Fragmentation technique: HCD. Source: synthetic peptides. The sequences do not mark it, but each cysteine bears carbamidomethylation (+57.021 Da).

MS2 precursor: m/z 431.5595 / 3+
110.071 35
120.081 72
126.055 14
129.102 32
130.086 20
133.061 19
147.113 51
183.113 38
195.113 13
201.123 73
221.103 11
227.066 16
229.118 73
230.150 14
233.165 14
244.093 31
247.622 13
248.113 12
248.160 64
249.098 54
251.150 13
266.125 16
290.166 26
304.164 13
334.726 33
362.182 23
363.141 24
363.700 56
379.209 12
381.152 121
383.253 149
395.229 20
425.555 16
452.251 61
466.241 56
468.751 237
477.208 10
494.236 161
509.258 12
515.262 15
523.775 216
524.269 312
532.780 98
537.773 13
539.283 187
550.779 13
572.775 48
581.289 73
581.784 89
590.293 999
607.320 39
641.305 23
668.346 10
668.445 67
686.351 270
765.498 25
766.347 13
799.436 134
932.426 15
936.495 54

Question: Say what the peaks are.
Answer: 147.113 is y1; 248.160 is y2; 395.229 is y3; 452.251 is y4; 539.283 is y5; 686.351 is y6; 799.436 is y7; 936.495 is y8; 468.751 is y8(2+); 532.780 is y9(2+); 590.293 is y10(2+); 229.118 is b2; 494.236 is b4; 247.622 is b4(2+); 607.320 is b5; 304.164 is b5(2+); 129.102 is y1-H2O; 130.086 is y1-NH3; 230.150 is y2-H2O; 668.346 is y6-H2O; 523.775 is y9-H2O(2+); 524.269 is y9-NH3(2+); 581.289 is y10-H2O(2+); 581.784 is y10-NH3(2+); 477.208 is b4-NH3; 201.123 is a2; 466.241 is a4; 425.555 is precursor-H2O(3+); 244.093 is internal-DQ; 251.150 is internal-HI; 266.125 is internal-QH; 379.209 is internal-QHI; 381.152 is internal-DQH; 110.071 is immonium H; 120.081 is immonium F

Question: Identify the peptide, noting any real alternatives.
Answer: LDQHIFSGFTK
Probability: 0.99

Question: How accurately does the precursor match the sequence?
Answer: Since the calculated m/z is 431.5593, the error works out to +0.5 ppm.

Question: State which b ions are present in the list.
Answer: b2, b4 and b5.

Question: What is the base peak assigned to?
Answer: Assignment for m/z 590.293: y10(2+), i.e. the last 10 residues (DQHIFSGFTK), charge 2+.